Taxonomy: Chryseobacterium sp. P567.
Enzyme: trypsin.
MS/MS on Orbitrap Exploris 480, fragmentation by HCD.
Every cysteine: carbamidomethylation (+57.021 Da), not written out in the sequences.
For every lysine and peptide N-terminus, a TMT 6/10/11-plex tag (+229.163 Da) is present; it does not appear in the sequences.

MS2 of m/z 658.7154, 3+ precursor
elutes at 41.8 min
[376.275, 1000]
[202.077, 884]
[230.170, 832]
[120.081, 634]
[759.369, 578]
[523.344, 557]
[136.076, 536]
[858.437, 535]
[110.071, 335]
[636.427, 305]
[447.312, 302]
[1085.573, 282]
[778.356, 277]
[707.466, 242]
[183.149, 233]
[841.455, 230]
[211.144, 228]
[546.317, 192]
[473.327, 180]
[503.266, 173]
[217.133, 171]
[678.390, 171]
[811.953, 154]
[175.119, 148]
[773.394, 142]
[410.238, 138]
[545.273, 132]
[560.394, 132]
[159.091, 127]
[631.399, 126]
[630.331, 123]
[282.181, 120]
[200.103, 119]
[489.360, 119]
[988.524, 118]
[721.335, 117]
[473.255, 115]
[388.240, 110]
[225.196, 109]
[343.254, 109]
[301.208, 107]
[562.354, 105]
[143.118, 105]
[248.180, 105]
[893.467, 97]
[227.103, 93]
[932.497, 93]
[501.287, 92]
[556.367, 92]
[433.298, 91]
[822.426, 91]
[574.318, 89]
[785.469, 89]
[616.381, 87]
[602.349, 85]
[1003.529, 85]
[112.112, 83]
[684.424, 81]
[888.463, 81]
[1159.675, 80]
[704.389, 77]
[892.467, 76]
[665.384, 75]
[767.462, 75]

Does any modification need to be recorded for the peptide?
None to report.

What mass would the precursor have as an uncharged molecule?
From (m/z − 1.00728) × 3 we get 1973.124 Da.

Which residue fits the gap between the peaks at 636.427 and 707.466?
Gap 71.039: alanine (A), residue mass 71.037.

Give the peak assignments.
y1 +K 376.275
y2 +F 523.344
y3 +I 636.427
y4 +A 707.466
b3 +EAA 501.287
b4 +E 630.331
b5 +E 759.369
b6 +V 858.437
int PLA 282.181
int PLAQ 410.238
Imm-F 120.081
tag ion 230.170

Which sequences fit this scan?
EAAEEVPLAQAIFK (confident)

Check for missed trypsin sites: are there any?
No, none.

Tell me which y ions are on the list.
y1, y2, y3 and y4.

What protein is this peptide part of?
NifU family protein (EU348_05985, A0A411DK67, Chryseobacterium indologenes), residues 133 to 146.

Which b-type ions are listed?
b3, b4, b5 and b6.